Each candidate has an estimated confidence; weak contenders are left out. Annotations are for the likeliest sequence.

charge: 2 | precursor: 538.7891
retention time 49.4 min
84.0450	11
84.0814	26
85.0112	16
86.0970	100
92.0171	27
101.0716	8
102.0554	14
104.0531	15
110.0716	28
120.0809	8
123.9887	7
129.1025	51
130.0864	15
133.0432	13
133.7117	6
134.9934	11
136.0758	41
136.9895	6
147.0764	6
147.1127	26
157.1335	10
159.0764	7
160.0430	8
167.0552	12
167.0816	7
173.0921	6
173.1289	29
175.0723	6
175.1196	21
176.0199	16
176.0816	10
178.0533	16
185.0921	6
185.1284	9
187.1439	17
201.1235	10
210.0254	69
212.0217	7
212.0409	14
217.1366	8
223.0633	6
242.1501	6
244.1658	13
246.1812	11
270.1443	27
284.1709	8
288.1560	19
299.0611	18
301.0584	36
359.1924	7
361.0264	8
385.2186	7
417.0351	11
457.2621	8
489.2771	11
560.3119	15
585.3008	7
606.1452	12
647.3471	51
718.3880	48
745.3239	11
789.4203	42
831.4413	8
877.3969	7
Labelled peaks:
- 175.1196: y1+ +R
- 489.2771: y4+ +SQV
- 560.3119: y5+ +A
- 647.3471: y6+ +S
- 718.3880: y7+ +A
- 789.4203: y8+ +A
- 175.0723: b2+ +SS
- 288.1560: b3+ +L
- 359.1924: b4+ +A
- 385.2186: y3-NH3+
- 270.1443: b3-H2O+
- 147.0764: a2+
- 84.0450: imm(Q-NH3)
- 86.0970: imm(L/I)
- 101.0716: imm(Q)
Best hit: SSLAASASQVR [99%]
Elemental formula: C43H77N15O17 | Bond coverage: 7 of 10 | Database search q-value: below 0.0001 | Measured neutral mass: 1075.564 Da

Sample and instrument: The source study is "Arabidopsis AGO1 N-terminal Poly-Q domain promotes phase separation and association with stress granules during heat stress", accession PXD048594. The origin of the sample is Arabidopsis thaliana. The sample: material: seedlings, GFP immunoprecipitate. Digestion enzyme: trypsin. Measurements were performed with Q Exactive Plus as the instrument.